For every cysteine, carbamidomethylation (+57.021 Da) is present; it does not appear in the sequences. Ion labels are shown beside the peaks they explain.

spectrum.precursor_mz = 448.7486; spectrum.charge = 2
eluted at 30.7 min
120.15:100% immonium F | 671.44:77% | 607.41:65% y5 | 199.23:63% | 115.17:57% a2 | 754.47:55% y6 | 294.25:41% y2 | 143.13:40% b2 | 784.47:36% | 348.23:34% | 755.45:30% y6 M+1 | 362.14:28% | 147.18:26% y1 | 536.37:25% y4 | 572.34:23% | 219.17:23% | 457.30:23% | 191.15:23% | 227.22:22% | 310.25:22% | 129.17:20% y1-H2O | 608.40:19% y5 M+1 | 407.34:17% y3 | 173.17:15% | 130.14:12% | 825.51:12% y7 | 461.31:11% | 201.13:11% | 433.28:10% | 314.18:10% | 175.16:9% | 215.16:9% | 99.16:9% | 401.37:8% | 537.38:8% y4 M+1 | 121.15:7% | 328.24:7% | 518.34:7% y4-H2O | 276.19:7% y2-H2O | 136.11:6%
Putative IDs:
- AAFAEIFK, 0.99
PTMs: none; Chemical formula: C44H65N9O11; Calculated monoisotopic mass: 895.4804 Da; Precursor mass error: +2.6 ppm; Matched intensity: 51%; Cleavages seen: 7 of 7; Protein: Short-chain dehydrogenase/reductase SDR (Nmar_0173, A9A1U8); Position in protein: 126-133; Neutral mass: 895.483 Da

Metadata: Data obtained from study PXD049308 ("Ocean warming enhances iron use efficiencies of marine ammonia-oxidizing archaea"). Organism: Nitrosopumilus maritimus SCM1. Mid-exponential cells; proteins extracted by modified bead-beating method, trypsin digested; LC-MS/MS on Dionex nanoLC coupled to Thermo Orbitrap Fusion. Sample details: strain: SCM1; material: whole cells; medium: trace metal clean medium with 1 mM ammonia. Peptides were produced with trypsin as the protease. Instrument of acquisition: Orbitrap Fusion. The fragment scans are low resolution (about ±0.5 m/z).